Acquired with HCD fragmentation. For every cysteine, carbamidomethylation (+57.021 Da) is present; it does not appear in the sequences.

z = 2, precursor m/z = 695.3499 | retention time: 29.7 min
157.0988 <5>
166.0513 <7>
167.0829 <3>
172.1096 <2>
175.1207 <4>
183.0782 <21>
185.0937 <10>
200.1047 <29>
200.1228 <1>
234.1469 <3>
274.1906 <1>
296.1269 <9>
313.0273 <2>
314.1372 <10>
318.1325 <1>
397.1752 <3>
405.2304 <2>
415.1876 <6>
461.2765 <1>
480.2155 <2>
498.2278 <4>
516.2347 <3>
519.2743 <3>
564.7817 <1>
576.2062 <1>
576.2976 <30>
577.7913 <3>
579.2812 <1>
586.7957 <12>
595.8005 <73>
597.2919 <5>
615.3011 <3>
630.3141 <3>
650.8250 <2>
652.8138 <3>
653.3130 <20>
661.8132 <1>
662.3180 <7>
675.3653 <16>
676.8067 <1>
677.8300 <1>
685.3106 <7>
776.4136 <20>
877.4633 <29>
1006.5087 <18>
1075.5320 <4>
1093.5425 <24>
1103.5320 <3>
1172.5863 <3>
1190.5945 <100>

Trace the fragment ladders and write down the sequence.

The precursor, m/z 695.3499 with charge state 2+, has neutral mass 1388.685 Da.

The y series is read from the C-terminus and starts from water plus a proton (19.018):
y1 175.1207: +156.1029 = R
y2 274.1906: +99.0699 = V
y3 405.2304: +131.0398 = M
y4 519.2743: +114.0439 = N
y5 576.2976: +57.0233 = G
y6 675.3653: +99.0677 = V
y7 776.4136: +101.0483 = T
y8 877.4633: +101.0497 = T
y9 1006.5087: +129.0454 = E
y10 1093.5425: +87.0338 = S
y11 1190.5945: +97.0520 = P
MH+ - last y ion: 199.10 = tentatively A + Q, order unknown

Combined: {199.10}PSETTVGNMVR. These steps give only the mass of each gap.

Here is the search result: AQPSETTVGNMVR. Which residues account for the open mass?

199.10 = AQ (calculated 199.096)
Total: 1388.672 Da calculated, 1388.685 Da from the precursor.

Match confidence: very high, 99%
Assigned peaks: 157.10: int VG, 167.08: int PS-18, 172.11: a2, 175.12: y1, 183.08: b2-17, 185.09: int PS, 200.10: b2, 274.19: y2, 296.13: int PSE-18, 314.14: int PSE, 318.13: int SET, 405.23: y3, 415.19: int PSET, 516.23: int PSETT, 519.27: y4, 576.30: y5, 586.80: y11-18(2+), 595.80: y11(2+), 615.30: int PSETTV, 650.83: y12-18(2+), 675.37: y6, 776.41: y7, 877.46: y8, 1006.51: y9, 1075.53: y10-18, 1093.54: y10, 1172.59: y11-18, 1190.59: y11